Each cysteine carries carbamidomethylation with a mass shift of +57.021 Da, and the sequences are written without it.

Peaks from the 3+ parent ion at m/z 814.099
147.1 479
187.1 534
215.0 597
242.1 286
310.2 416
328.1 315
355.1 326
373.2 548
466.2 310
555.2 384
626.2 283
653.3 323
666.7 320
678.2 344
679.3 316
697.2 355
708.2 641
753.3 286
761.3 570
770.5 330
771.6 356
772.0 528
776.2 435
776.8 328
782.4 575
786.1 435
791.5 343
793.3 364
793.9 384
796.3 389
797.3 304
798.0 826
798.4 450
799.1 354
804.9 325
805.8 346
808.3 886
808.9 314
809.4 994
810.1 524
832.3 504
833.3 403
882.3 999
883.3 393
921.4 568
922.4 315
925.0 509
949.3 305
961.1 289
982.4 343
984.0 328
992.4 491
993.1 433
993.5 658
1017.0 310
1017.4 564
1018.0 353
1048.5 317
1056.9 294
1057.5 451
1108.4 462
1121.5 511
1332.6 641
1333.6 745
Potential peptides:
  DVLQSVSEHIPATAALNEVGVYK (almost certain, 99%)
Modifications: none; Elemental formula: C108H174N28O36; Theoretical neutral mass: 2439.2646 Da; Backbone bonds with an ion: 12 of 22; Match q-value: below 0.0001; From protein: RAD50-interacting protein 1 (Rint1, Q8BZ36); Residues: 749-771
Peak annotations: 147.1 y1, 187.1 a2, 215.0 b2, 310.2 y2, 328.1 b3, 466.2 y4, 666.7 y13(2+), 808.3 y7, 921.4 y8, 922.4 y8 iso1, 949.3 y18(2+), 992.4 y9, 993.5 y19(2+), 1017.0 b20(2+), 1056.9 y20(2+) or b21-H2O(2+), 1108.4 b10, 1332.6 y13

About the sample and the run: Sample organism: Mus musculus. Digestion: trypsin. Fragmentation by HCD; spectra measured on Orbitrap Fusion Lumos. MS2 resolution: low (0.5 m/z tolerance).